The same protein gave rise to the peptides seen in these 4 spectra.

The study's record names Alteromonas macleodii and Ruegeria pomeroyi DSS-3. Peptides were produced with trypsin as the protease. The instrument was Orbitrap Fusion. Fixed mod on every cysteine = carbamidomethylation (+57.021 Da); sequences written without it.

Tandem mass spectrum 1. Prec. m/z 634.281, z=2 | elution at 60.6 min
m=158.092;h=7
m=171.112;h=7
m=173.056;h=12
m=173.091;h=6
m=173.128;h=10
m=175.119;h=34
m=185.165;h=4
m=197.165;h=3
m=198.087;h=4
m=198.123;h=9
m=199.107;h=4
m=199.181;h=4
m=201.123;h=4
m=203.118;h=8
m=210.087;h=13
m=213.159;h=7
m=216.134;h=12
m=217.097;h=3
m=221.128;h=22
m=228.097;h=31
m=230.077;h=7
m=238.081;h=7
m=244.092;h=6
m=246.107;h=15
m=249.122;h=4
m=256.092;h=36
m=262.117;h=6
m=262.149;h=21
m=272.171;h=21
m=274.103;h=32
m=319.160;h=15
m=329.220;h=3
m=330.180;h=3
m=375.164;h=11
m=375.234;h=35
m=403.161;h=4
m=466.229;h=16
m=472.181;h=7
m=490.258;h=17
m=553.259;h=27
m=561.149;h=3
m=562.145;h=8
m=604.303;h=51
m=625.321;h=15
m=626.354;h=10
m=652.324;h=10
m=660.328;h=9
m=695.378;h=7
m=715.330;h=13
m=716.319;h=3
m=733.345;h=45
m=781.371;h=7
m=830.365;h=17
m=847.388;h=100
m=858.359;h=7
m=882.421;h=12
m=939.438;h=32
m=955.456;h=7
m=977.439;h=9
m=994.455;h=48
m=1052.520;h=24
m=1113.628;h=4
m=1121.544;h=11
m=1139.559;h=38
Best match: DGTFNENDLSR [99%]
Fragment annotation:
| m/z | ion |
|---|---|
| 158.09 | y1-NH3 |
| 173.06 | b2 |
| 173.13 | internal LS-CO |
| 175.12 | y1 |
| 201.12 | internal LS |
| 221.13 | internal TF-CO |
| 230.08 | internal ND |
| 244.09 | internal NE |
| 246.11 | a3 |
| 249.12 | internal TF |
| 256.09 | b3-H2O |
| 262.12 | internal FN |
| 262.15 | y2 |
| 274.10 | b3 |
| 375.23 | y3 |
| 403.16 | b4-H2O |
| 490.26 | y4 |
| 604.30 | y5 |
| 715.33 | y6-H2O |
| 716.32 | y6-NH3 |
| 733.35 | y6 |
| 830.37 | y7-NH3 |
| 847.39 | y7 |
| 994.46 | y8 |
Probable second peptide in the scan: KSLGTEVSFGDK [z=2] - b2 216.13, y3 319.16, b3 329.22, y4 466.23, y5 553.26, y6 652.32, y7 781.37, y8 882.42, y9 939.44, y10 1052.52, b11 1121.54, y11 1139.56

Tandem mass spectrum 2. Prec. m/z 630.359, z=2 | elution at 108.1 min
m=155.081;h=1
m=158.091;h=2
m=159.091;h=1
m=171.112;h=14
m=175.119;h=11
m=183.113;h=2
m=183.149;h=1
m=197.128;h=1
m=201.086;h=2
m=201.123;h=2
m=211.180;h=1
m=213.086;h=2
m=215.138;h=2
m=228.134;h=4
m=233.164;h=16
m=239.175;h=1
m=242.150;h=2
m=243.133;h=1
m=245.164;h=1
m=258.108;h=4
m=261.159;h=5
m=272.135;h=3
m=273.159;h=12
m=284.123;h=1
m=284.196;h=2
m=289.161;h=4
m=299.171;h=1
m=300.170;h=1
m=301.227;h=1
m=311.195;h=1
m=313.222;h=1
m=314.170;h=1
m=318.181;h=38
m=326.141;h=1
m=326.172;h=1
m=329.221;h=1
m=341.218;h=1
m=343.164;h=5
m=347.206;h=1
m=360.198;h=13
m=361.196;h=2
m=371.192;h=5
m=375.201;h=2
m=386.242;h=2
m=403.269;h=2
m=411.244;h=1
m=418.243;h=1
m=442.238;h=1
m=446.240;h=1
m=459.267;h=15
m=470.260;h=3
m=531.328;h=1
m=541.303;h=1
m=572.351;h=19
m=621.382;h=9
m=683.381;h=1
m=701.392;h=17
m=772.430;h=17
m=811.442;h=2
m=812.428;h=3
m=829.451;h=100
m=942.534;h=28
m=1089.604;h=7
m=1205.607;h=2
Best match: GLFLGAELVANR [99%]
Fragment annotation:
| m/z | ion |
|---|---|
| 158.09 | y1-NH3 |
| 171.11 | b2 |
| 175.12 | y1 |
| 201.09 | internal AE |
| 215.14 | internal EL-CO |
| 233.16 | internal LF-CO |
| 242.15 | internal LGA |
| 243.13 | internal EL |
| 258.11 | internal GAE |
| 261.16 | internal LF |
| 272.14 | y2-NH3 |
| 284.20 | internal LVA |
| 289.16 | y2 |
| 300.17 | b3-H2O |
| 314.17 | internal AEL |
| 318.18 | b3 |
| 360.20 | y3 |
| 371.19 | internal LGAE |
| 442.24 | y4-NH3 |
| 459.27 | y4 |
| 572.35 | y5 |
| 683.38 | y6-H2O |
| 701.39 | y6 |
| 772.43 | y7 |
| 811.44 | y8-H2O |
| 812.43 | y8-NH3 |
| 829.45 | y8 |
| 942.53 | y9 |
| 1089.60 | y10 |

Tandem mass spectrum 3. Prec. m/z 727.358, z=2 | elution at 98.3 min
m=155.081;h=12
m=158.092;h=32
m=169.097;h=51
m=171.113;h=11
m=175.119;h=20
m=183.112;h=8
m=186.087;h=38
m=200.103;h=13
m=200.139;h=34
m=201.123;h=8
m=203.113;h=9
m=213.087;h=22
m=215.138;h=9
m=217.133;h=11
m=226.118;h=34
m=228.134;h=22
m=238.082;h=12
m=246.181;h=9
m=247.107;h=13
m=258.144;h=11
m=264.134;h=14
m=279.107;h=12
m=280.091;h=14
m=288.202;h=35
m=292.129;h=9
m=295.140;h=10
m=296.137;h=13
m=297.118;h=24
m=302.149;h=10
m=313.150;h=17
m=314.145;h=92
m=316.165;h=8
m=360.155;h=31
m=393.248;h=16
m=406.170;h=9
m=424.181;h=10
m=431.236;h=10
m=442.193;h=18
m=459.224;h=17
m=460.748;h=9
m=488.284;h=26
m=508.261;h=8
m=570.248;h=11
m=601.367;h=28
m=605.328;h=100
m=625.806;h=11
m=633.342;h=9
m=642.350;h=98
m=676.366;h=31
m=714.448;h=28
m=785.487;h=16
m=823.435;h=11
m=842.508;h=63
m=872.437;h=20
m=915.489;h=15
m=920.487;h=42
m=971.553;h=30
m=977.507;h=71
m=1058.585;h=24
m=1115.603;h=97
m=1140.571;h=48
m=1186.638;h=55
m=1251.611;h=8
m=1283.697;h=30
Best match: NAQYGPFAPDFVK [99%]
Fragment annotation:
| m/z | ion |
|---|---|
| 158.09 | a2 |
| 186.09 | b2 |
| 246.18 | y2 |
| 296.14 | b3-H2O |
| 297.12 | b3-NH3 |
| 302.15 | internal GPF |
| 314.15 | b3 |
| 316.17 | internal PFA |
| 360.16 | internal PDF |
| 393.25 | y3 |
| 459.22 | internal PDFV |
| 460.75 | y8^2 |
| 605.33 | y5 |
| 676.37 | y6 |
| 823.44 | y7 |
| 920.49 | y8 |
| 977.51 | y9 |
| 1140.57 | y10 |
| 1251.61 | y11-NH3 |
Probable second peptide in the scan: AVPAGSEGALIAELR [z=2] - b2 171.11, y1 175.12, y2 288.20, y4 488.28, y5 601.37, y6 714.45, y7 785.49, y8 842.51, y9 971.55, y10 1058.59, y11 1115.60, y12 1186.64, y13 1283.70

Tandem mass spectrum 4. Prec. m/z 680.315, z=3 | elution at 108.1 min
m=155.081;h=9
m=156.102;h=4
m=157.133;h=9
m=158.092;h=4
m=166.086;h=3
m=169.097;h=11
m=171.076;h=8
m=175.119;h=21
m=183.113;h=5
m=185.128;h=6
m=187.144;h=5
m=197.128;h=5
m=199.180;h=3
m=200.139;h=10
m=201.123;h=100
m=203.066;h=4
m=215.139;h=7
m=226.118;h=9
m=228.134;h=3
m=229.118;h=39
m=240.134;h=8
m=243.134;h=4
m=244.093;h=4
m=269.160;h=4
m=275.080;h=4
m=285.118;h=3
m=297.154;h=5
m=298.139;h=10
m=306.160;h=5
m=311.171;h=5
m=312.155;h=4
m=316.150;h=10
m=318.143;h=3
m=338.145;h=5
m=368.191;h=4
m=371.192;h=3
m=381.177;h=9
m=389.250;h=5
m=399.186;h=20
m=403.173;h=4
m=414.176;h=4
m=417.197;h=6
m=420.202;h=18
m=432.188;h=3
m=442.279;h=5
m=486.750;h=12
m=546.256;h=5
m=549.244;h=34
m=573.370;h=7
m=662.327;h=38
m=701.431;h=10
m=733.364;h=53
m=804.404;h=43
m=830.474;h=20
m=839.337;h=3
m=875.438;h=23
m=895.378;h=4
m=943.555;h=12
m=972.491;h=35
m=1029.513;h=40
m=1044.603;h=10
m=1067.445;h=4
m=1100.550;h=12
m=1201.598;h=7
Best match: DISTFGGCTAGPAAALENMR [99%]
Fragment annotation:
| m/z | ion |
|---|---|
| 155.08 | internal GP |
| 157.13 | internal AL-CO |
| 158.09 | y1-NH3 |
| 169.10 | internal PA |
| 175.12 | y1 |
| 185.13 | internal AL |
| 201.12 | a2 |
| 215.14 | internal LE-CO |
| 226.12 | internal AGP |
| 229.12 | b2 |
| 240.13 | internal PAA |
| 243.13 | internal LE |
| 244.09 | internal EN |
| 275.08 | internal GGC |
| 297.15 | internal AGPA |
| 298.14 | b3-H2O |
| 306.16 | y2 |
| 311.17 | internal PAAA |
| 316.15 | b3 |
| 399.19 | b4-H2O |
| 403.17 | y3-NH3 |
| 417.20 | b4 |
| 420.20 | y3 |
| 486.75 | y9^2 |
| 546.26 | b5-H2O |
| 549.24 | y4 |
| 662.33 | y5 |
| 733.36 | y6 |
| 804.40 | y7 |
| 875.44 | y8 |
| 972.49 | y9 |
| 1029.51 | y10 |
| 1067.45 | b11 |
| 1100.55 | y11 |
| 1201.60 | y12 |

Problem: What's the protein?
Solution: Taurine--pyruvate aminotransferase (tpa, Q5LVM7, Ruegeria pomeroyi).

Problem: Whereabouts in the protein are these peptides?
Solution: DGTFNENDLSR (2-12), NAQYGPFAPDFVK (171-183), DISTFGGCTAGPAAALENMR (328-347), GLFLGAELVANR (386-397).

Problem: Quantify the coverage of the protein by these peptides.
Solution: Covered: 56 of 465 residues = 12%.